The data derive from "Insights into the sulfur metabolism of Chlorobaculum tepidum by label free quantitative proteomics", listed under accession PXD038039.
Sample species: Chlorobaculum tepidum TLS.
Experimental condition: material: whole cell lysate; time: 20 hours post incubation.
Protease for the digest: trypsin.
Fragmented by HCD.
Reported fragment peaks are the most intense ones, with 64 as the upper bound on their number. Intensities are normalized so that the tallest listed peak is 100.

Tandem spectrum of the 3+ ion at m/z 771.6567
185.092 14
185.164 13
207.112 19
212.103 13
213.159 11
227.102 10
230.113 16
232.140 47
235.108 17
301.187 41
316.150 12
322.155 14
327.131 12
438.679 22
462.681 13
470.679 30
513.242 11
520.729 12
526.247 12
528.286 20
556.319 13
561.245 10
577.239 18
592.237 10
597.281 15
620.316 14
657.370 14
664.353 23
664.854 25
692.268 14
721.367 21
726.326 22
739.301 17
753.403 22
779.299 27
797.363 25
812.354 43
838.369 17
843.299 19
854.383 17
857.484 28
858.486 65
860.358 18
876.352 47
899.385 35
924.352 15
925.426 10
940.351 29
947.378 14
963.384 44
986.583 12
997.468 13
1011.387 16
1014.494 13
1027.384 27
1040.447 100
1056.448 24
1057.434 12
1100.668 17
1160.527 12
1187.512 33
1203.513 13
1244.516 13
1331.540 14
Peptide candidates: {"MAVSHAEAGADFVSPSDM[Oxidation]M[Oxidation]DGR": 0.99}
Modified residues: oxidation on M18 and oxidation on M19 | Calculated monoisotopic mass: 2311.9508 Da | Error: -1.1 ppm | Matched intensity: 42% | Taxon: Chlorobaculum tepidum | Neutral mass: 2311.948 Da | Order not shown by the fragments: M1-H5, S16-D20, G21-R22
Interpreted peaks: 232.140 [y2], 438.679 [y8-CH4SO^2+], 470.679 [y8^2+], 520.729 [b11^2+], 526.247 [b5], 577.239 [y5-CH4SO], 597.281 [b6], 692.268 [y6-CH4SO], 726.326 [b7], 779.299 [y7-CH4SO], 797.363 [b8], 843.299 [y7], 854.383 [b9], 876.352 [y8-CH4SO], 925.426 [b10], 940.351 [y8], 963.384 [y9-CH4SO], 1027.384 [y9], 1040.447 [b11], 1187.512 [b12]